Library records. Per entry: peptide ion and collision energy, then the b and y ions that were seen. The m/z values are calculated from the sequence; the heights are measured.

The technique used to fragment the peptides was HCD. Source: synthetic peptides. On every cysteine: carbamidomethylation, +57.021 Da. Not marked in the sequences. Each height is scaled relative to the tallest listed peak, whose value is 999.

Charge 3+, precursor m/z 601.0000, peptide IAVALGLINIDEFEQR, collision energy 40
[175.119,999][y(1)] [185.128,399][b(2)] [284.197,300][b(3)] [303.178,486][y(2)]
[355.234,350][b(4)] [432.220,150][y(3)] [468.318,117][b(5)] [525.340,246][b(6)]
[579.289,306][y(4)] [638.424,178][b(7)] [708.331,546][y(5)] [823.358,839][y(6)]
[936.442,249][y(7)] [1050.485,332][y(8)] [1333.675,75][y(11)]

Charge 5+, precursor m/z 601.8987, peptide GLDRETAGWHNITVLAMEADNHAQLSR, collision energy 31
[171.113,93][b(2)] [175.119,215][y(1)] [262.151,124][y(2)] [356.198,131][y(6)++]
[375.235,138][y(3)] [413.220,211][y(7)++] [424.531,68][y(11)+++] [470.733,186][y(8)++]
[484.572,44][b(13)+++] [503.294,211][y(4)] [506.252,819][y(9)++] [562.268,423][b(10)++]
[570.773,999][y(10)++] [571.283,653][b(5)] [574.331,426][y(5)] [590.305,53][y(16)+++]
[619.289,621][b(11)++] [636.294,845][y(11)++] [671.812,646][y(12)++] [675.831,499][b(12)++]
[711.390,156][y(6)] [726.355,645][b(13)++] [728.354,141][y(13)++] [775.889,583][b(14)++]
[777.888,45][y(14)++] [812.401,59][y(22)+++] [825.433,146][y(7)] [832.431,395][b(15)++]
[867.950,218][b(16)++] [940.460,98][y(8)] [1011.497,90][y(9)] [1123.528,62][b(10)]
[1140.539,45][y(10)]

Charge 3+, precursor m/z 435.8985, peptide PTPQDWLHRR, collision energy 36
[175.119,999][y(1)] [199.108,144][b(2)] [384.225,480][y(5)++] [505.768,194][y(7)++]
[554.294,515][y(8)++] [604.818,100][y(9)++]